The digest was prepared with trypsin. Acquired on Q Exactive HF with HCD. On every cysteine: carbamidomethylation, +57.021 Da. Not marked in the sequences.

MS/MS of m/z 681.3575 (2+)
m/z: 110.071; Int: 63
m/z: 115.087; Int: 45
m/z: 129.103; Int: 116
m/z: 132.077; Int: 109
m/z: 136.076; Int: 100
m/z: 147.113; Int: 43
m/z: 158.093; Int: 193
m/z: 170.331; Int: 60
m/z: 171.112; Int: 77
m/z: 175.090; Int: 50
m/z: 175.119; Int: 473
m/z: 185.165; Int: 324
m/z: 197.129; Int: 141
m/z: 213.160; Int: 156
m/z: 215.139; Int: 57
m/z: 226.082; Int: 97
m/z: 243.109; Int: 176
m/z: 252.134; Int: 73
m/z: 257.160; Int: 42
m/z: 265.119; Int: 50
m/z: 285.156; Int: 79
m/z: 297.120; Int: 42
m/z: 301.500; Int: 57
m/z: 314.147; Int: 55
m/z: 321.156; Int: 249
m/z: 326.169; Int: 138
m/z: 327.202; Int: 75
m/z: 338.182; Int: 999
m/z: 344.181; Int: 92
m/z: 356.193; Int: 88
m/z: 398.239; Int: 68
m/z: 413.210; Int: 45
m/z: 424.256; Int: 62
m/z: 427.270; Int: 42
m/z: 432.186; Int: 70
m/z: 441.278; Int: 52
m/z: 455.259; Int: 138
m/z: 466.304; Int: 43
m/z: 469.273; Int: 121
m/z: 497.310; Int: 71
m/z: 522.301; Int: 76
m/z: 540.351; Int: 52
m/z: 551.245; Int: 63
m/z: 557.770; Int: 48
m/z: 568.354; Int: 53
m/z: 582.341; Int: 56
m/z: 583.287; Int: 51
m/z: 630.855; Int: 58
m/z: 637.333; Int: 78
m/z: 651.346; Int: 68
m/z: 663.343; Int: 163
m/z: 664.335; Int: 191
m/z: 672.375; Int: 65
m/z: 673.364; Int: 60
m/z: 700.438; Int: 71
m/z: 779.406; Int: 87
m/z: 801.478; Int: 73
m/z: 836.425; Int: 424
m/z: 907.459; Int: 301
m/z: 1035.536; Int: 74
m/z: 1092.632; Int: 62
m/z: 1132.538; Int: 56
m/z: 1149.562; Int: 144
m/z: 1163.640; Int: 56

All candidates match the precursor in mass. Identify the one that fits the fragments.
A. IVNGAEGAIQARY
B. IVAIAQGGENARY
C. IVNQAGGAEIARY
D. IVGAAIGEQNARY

C, IVNQAGGAEIARY.

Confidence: high, 90%
Explained peaks:
136.076: immonium Y
185.165: a2
213.160: b2
243.109: int NQ
314.147: int NQA
321.156: y2-NH3
327.202: b3
338.182: y2
455.259: b4
522.301: y4
651.346: y5
779.406: y7
836.425: y8
907.459: y9
1132.538: y11-NH3
1149.562: y11